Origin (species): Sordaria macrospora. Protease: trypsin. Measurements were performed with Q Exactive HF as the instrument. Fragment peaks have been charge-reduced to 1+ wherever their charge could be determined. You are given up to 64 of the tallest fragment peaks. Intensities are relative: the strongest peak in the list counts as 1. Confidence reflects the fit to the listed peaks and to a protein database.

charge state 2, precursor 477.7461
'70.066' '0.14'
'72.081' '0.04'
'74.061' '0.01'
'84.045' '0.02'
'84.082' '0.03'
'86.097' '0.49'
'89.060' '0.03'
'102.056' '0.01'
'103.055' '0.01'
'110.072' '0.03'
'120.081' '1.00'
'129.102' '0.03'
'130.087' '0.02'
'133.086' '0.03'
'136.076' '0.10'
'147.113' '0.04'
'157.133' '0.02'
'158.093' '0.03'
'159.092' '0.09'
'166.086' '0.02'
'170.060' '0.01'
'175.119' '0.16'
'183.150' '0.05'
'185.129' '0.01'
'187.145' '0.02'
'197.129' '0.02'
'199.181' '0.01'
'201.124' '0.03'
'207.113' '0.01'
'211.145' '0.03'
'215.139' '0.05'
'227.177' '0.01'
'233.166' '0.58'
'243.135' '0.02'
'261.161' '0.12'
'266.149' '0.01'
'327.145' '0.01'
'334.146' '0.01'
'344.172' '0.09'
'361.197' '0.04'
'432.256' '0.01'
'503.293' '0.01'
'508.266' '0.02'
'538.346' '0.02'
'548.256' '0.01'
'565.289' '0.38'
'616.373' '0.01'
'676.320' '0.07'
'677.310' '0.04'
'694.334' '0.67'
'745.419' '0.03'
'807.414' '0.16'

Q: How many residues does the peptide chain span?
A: Number of residues: 7.

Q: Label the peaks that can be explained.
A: y1 +R (175.119), y2 +W (361.197), y3 +F (508.266), y4 +G (565.289), y5 +E (694.334), y6 +L (807.414), b2 +FL (261.161), y1-NH3 (158.093), y2-NH3 (344.172), y4-NH3 (548.256), y5-H2O (676.320), y5-NH3 (677.310), a2 (233.166), internal LE-CO (215.139), internal LE (243.135), immonium E-H2O (84.045), immonium L/I (86.097), immonium E (102.056), immonium F (120.081), immonium W (159.092)

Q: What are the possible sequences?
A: FLEGFWR (prob. 99%)

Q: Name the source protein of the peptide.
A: Phosphoketolase (SMACR_06396, A0A8S8ZI62), residues 319 to 325.

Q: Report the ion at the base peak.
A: For m/z 120.081, the assignment is immonium F: the immonium ion of phenylalanine.

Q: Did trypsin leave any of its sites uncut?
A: The peptide contains none.